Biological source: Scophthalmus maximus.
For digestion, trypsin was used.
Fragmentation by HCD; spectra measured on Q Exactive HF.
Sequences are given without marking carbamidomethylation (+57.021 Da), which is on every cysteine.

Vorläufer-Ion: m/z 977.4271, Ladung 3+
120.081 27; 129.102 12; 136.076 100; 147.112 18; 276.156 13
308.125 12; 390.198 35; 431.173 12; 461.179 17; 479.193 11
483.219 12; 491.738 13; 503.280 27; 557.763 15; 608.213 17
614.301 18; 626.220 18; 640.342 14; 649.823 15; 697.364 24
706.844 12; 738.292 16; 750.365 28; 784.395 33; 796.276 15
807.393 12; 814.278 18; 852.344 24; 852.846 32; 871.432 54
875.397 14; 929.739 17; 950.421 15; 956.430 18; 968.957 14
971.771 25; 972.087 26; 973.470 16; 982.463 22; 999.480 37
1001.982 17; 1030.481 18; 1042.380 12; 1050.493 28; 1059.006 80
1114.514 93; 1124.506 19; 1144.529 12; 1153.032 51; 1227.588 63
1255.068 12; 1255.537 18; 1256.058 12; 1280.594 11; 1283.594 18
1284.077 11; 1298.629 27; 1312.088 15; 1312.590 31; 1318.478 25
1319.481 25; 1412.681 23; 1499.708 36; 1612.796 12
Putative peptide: SGYGGGM(+15.99)GMGGGGFELSNALDQSSGHLNEK
Est. probability: 99%
Not ruled out: none
Modifications: oxidation on M7 | Molecular formula: C120H184N36O46S2 | Precursor error: -0.4 ppm | Backbone bonds with an ion: 26 of 29 | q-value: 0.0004 | Neutral mass: 2929.259 Da | Cleavage: one end was not made by the enzyme | Order not shown by the fragments: S1-Y3, F14-E15
Fragment ions:
- 136.076: Y immonium
- 1114.514: y10
- 1059.006: y21^2+
- 1227.588: y11
- 871.432: y8
- 1153.032: y23^2+
- 999.480: y9
- 1499.708: y14
- 390.198: y3
- 784.395: y7
- 1312.590: y27^2+ M+1
- 750.365: y14^2+
- 1050.493: y21-NH3^2+
- 503.280: y4
- 1298.629: y12
- 120.081: F immonium
- 1319.481: b15 M+1
- 971.771: precursor-NH3^3+
- 1318.478: b15
- 697.364: y6
- 1412.681: y13
- 982.463: y9-NH3
- 1124.506: y22^2+
- 1283.594: y26^2+
- 814.278: b9
- 614.301: y11^2+
- 1030.481: y20^2+
- 147.112: y1
- 626.220: b7
- 608.213: b7-H2O
- 461.179: b6-H2O
- 1001.982: y19^2+
- 973.470: y18^2+
- 796.276: b9-H2O
- 1312.088: y27^2+
- 557.763: y10^2+
- 649.823: y12^2+
- 640.342: y5
- 276.156: y2
- 491.738: y9-NH3^2+
- 129.102: y1-H2O
- 1255.068: y25^2+
- 1144.529: y23-NH3^2+
- 706.844: y13^2+
- 308.125: b3
- 1042.380: b13
- 1612.796: y15
- 479.193: b6